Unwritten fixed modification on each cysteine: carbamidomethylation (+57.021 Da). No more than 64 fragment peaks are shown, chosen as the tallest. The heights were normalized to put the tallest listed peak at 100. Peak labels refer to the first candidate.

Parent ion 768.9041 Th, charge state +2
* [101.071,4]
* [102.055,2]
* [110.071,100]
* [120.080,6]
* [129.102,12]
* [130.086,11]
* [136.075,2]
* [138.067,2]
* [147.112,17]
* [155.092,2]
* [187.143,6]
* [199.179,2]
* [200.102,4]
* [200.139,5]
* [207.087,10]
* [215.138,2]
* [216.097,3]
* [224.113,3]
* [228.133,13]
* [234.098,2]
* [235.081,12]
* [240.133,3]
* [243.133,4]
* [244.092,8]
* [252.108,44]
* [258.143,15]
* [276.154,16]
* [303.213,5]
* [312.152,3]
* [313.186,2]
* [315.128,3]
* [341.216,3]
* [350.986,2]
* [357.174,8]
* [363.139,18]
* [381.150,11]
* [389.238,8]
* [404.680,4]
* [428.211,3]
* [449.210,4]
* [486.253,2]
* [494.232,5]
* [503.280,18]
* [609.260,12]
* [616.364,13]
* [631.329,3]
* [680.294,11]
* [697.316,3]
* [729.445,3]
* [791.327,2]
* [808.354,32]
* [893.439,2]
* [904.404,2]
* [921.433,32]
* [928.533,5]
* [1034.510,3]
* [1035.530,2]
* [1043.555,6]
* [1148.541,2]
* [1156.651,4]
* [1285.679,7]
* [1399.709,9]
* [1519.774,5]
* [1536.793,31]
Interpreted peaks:
y1	147.112
y2	276.154
y3	389.238
y4	503.280
y5	616.364
y6	729.445
y8	928.533
y9	1043.555
y10	1156.651
y11	1285.679
b2	252.108
b3	381.150
b4	494.232
b5	609.260
b6	680.294
b7	808.354
b7++	404.680
b8	921.433
b9	1034.510
b11++	631.329
y1-H2O	129.102
y1-NH3	130.086
y2-H2O	258.143
y4-NH3	486.253
b2-H2O	234.098
b2-NH3	235.081
b3-H2O	363.139
b7-NH3	791.327
b8-NH3	904.404
a2	224.113
a8	893.439
precursor	1536.793
int. AQ	200.102
int. IN-CO	200.139
int. EL-CO	215.138
int. NE-CO	216.097
int. IN	228.133
int. EL	243.133
int. NE	244.092
int. AQI	313.186
int. DAQ	315.128
int. IIN	341.216
int. NEL	357.174
int. LDAQ	428.211
imm Q	101.071
imm E	102.055
imm H	110.071
Match: HNELDAQIINLEK
Probability correct: 0.99
Other candidates: none
Mods: none
Chemical formula: C66H109N19O23
Precursor error: -0.5 ppm
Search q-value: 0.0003

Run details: Enzyme used for proteolysis: trypsin. Tandem mass spectra were obtained on Q Exactive. Peaks come from MaxQuant's processed lists, in which most multiply charged fragments are given as 1+.